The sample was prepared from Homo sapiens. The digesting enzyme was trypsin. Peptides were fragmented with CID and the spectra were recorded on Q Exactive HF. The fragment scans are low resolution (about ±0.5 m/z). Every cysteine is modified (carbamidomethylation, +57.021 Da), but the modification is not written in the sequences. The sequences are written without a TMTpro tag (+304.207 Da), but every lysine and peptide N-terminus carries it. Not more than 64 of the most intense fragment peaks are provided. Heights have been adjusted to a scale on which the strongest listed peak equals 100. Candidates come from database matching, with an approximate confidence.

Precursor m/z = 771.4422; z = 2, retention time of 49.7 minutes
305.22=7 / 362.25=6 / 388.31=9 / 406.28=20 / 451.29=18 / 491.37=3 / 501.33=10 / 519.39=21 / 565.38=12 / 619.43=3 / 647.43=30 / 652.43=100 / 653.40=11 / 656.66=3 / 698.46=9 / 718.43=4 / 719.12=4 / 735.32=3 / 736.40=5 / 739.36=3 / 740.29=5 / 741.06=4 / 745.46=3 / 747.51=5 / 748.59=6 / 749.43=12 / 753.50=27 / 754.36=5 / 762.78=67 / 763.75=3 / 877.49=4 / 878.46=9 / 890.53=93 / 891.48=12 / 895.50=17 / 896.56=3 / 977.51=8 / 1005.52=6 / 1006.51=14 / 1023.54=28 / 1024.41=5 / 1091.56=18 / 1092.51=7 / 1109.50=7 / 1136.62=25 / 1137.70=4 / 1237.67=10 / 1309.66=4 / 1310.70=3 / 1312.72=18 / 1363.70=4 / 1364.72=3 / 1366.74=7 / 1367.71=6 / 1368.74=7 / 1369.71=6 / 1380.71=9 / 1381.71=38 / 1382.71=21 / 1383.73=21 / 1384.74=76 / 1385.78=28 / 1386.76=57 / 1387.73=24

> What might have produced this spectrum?
TIQQDSNK (prob. 0.99)

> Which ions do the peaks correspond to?
451.29 y1, 565.38 y2, 652.43 y3, 895.50 y5, 1023.54 y6, 1136.62 y7, 406.28 b1, 519.39 b2, 647.43 b3, 890.53 b5, 977.51 b6, 1091.56 b7, 749.43 y4-H2O, 877.49 y5-H2O, 878.46 y5-NH3, 1005.52 y6-H2O, 1006.51 y6-NH3, 501.33 b2-H2O, 491.37 a2, 619.43 a3, 747.51 a4, 762.78 precursor-H2O++, 653.40 y3 13C, 891.48 b5 13C, 896.56 y5 13C, 1024.41 y6 13C, 1092.51 b7 13C, 1137.70 y7 13C